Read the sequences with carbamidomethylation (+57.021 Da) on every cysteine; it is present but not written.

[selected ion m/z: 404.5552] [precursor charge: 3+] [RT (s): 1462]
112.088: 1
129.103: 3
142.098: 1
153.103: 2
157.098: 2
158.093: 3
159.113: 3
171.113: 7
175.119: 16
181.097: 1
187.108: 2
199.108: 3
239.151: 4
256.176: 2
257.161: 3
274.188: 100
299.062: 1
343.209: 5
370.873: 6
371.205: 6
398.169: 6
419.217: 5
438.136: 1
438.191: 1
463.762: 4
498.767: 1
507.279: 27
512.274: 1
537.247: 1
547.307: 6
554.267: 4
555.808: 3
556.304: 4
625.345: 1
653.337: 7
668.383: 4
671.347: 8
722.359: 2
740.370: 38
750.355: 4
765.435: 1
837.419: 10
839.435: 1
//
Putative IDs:
  TPSVRPGQDVR, 99%
PTMs: none; Protein match: Testis-specific protein 10-interacting protein (TSGA10IP, Q3SY00); Residues: 17-27; Protein's organism: Homo sapiens; Order taken from the database: V4-R5, P6-D9
Peaks accounted for: y(1) 175.119; y(2) 274.188; y(6) 671.347; y(8)^2 463.762; y(9)^2 507.279; y(10)^2 555.808; y(10)^3 370.873; b(2) 199.108; y(1)-NH3 158.093; y(2)-H2O 256.176; y(2)-NH3 257.161; y(3)-H2O 371.205; y(6)-H2O 653.337; y(9)-NH3^2 498.767; b(2)-H2O 181.097; a(2) 171.113; SV-CO internal 159.113; SV internal 187.108; SVR internal 343.209; PGQD internal 398.169; imm. R-NH3 112.088

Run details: The sample analysed here came from Homo sapiens. Cleaved with trypsin. Method used for fragmentation: HCD.